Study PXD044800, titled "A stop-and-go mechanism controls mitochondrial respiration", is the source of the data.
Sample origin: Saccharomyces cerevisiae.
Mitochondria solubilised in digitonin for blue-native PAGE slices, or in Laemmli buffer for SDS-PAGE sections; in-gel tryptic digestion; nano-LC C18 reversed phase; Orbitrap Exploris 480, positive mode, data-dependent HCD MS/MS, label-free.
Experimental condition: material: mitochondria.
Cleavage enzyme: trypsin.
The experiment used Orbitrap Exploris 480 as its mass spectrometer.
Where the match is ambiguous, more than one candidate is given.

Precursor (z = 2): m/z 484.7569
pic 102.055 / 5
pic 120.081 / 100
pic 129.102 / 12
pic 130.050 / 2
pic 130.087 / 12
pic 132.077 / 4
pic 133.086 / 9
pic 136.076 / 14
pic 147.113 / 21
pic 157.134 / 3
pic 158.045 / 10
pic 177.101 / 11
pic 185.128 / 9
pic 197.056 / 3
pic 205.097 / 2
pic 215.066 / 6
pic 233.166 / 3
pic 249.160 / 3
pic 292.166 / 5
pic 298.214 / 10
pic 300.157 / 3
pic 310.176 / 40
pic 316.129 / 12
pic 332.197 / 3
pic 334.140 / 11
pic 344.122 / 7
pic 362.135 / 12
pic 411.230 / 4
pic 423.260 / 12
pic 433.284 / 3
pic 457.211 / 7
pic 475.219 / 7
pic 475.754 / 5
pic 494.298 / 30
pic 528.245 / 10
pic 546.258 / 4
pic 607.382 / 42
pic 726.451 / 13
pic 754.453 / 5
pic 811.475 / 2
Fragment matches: y1 at 147.113, y2 at 310.176, y3 at 423.260, y4 at 494.298, y5 at 607.382, y6 at 754.453, y7 at 811.475, b1 at 158.045, b2 at 215.066, b3 at 362.135, b4 at 475.219, b5 at 546.258, y1-H2O at 129.102, y1-NH3 at 130.087, y2-H2O at 292.166, b2-H2O at 197.056, b3-H2O at 344.122, b4-H2O at 457.211, b5-H2O at 528.245, a1 at 130.050, a3 at 334.140, prec-H2O²⁺ at 475.754, internal LA-CO at 157.134, internal GF-CO at 177.101, internal LA at 185.128, internal GF at 205.097, internal LAL at 298.214, internal FLA at 332.197, imm(E) at 102.055, imm(F) at 120.081, imm(Y) at 136.076
Sequence: [+27.9949]-EGFLALYK
Assignment confidence: fairly confident
PTMs: formylation on the N-terminus | Theoretical neutral mass: 967.5015 Da | Precursor error: -2.3 ppm | Backbone bonds with an ion: 7 of 7 | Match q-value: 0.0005 | Protein: Succinate/fumarate mitochondrial transporter (SFC1, P33303) | Protein positions: 66-73 | Organism: Saccharomyces cerevisiae | Precursor neutral mass: 967.499 Da